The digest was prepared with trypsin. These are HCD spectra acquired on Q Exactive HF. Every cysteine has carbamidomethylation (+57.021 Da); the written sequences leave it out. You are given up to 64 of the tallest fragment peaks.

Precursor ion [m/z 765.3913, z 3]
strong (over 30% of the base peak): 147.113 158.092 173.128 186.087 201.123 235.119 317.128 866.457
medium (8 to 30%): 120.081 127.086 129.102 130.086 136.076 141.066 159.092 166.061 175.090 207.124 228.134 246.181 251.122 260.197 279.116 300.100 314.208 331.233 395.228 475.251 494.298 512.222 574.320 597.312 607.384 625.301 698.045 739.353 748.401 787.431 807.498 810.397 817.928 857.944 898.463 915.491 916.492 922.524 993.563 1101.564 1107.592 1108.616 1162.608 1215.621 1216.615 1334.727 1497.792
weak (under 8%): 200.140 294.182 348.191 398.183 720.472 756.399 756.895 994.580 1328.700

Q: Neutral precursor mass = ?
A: Taking the proton mass 1.00728 off the m/z and then multiplying by 3 gives 2293.152 Da.

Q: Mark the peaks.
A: 147.113 is y1 +K; 260.197 is y2 +L; 331.233 is y3 +A; 494.298 is y4 +Y; 607.384 is y5 +I; 720.472 is y6 +I; 807.498 is y7 +S; 922.524 is y8 +N(deam); 993.563 is y9 +A; 1107.592 is y10 +N; 1334.727 is y12 +NL; 1497.792 is y13 +Y; 817.928 is y14 2+ +H; 866.457 is y15 2+ +P; 186.087 is b2 +NA; 317.128 is b3 +M; 129.102 is y1-H2O; 130.086 is y1-NH3; 314.208 is y3-NH3; 857.944 is y15-NH3 2+; 300.100 is b3-NH3; 158.092 is a2; 173.128 is internal SI-CO; 200.140 is internal NL-CO; 201.123 is internal SI; 207.124 is internal PH-CO; 228.134 is internal NL; 235.119 is internal PH; 251.122 is internal MF-CO; 279.116 is internal MF; 348.191 is internal IYA; 398.183 is internal PHY; 512.222 is internal PHYN; 739.353 is internal PHYNLN; 120.081 is imm(F); 136.076 is imm(Y)

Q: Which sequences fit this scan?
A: NAMFVPHYNLNAN(deam)SIIYALK (0.99)

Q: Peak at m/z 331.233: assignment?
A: m/z 331.233 is labelled y3, which refers to the last 3 residues (ALK), charge 1+.

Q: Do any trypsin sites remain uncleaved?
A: No missed sites.